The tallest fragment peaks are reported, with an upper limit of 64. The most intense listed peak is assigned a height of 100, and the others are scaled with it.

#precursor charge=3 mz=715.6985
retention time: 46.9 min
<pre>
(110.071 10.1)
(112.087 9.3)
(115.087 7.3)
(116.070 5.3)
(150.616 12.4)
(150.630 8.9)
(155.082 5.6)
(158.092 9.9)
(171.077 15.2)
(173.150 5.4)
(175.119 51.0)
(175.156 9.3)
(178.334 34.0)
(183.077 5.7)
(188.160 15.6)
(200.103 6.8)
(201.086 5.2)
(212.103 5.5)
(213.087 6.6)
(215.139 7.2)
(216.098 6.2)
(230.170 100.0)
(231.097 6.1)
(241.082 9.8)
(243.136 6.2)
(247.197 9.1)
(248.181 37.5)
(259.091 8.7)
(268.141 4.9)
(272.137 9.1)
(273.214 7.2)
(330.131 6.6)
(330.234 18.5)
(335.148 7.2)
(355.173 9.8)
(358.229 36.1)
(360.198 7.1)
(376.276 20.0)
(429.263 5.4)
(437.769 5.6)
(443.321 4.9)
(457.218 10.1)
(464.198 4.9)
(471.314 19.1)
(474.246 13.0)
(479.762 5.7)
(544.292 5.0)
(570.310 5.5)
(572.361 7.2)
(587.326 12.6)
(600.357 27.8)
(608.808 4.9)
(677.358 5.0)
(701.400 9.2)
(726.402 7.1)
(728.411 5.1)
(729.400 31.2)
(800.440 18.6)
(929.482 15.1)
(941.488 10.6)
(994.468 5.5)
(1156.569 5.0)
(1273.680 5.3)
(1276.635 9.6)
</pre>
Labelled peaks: imm(R-NH3) at 112.087, y1-NH3 at 158.092, y1 at 175.119, EA-H2O internal at 183.077, EA internal at 201.086, LE-CO internal at 215.139, SQ internal at 216.098, cleaved tag at 230.170, EE-CO internal at 231.097, EE-H2O internal at 241.082, LE internal at 243.136, EE internal at 259.091, y2-NH3 at 272.137, EEA internal at 330.131, a1 at 330.234, b1 at 358.229, y3 at 360.198, a2 at 443.321, y4-NH3 at 457.218, b2 at 471.314, y4 at 474.246, y8++ at 479.762, y9++ at 544.292, y5-NH3 at 570.310, a3 at 572.361, y5 at 587.326, b3 at 600.357, y10++ at 608.808, a4 at 701.400, y6-NH3 at 726.402, b4 at 729.400, b5 at 800.440, b6 at 929.482, y8-NH3 at 941.488
Plausible peptides:
* (+229.16)-QLEEAEEESQRINANR, probability 0.99
Formula: C84[13C]4H146N27[15N]O34
Monoisotopic mass: 2144.0661 Da
Bond coverage: 12 of 15
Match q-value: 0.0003
From protein: Myosin-11 (MYH11, P35749)
Organism: Homo sapiens
Neutral mass: 2144.074 Da
Order not fixed by the main ion series: S9-R11, A14-N15

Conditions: The sample was prepared from Homo sapiens. Experimental condition: material: lower extremity artery. Peptides were produced with trypsin as the protease. The measurements used TripleTOF 5600 as the mass spectrometer and HCD for fragmentation.